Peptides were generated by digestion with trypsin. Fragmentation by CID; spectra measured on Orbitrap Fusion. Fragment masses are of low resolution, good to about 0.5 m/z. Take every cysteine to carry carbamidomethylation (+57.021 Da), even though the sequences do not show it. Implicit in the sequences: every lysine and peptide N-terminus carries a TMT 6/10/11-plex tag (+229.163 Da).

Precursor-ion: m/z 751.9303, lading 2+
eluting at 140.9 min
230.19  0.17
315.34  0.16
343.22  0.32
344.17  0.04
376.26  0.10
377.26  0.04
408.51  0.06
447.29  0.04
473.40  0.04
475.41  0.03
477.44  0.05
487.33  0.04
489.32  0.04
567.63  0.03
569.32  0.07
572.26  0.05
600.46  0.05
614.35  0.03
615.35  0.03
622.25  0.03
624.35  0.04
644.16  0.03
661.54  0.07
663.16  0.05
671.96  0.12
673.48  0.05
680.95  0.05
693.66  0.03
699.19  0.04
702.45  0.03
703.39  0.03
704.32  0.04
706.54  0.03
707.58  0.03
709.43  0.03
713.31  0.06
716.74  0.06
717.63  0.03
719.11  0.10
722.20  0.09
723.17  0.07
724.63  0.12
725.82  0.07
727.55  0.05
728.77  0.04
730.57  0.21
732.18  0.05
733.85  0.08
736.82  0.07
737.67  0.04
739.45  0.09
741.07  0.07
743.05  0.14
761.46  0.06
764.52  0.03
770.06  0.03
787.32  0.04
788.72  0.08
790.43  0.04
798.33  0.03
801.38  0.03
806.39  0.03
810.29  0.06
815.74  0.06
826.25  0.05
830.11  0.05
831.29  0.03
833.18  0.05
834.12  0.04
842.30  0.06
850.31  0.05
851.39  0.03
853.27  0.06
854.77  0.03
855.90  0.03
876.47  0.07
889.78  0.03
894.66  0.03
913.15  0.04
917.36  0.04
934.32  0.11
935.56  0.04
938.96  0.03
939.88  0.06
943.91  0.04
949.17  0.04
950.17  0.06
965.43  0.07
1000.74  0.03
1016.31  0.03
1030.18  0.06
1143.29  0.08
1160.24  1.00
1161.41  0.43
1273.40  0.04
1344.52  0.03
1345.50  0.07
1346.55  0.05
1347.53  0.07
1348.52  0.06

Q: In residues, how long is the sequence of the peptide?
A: 11 residues long.

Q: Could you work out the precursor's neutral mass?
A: Neutral mass = 2 × (m/z − 1.00728) = 1501.846 Da.

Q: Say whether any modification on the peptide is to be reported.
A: Modifications to report: none.

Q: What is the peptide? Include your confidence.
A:
#1 IPEFNSIIGQR: secure

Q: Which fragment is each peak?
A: 315.34 (a1), 343.22 (b1), 743.05 (precursor-18^2), 787.32 (y7), 934.32 (y8), 1143.29 (b8 or y10-17), 1160.24 (y10), 1161.41 (y10 isotope)

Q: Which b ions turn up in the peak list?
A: b1.

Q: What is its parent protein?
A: Meprin A subunit alpha (MEP1A, Q16819), residues 232 to 242.

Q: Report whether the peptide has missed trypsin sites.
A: Zero missed sites.

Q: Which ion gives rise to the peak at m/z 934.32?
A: m/z 934.32 = y8; the last 8 residues (FNSIIGQR), charge 1+.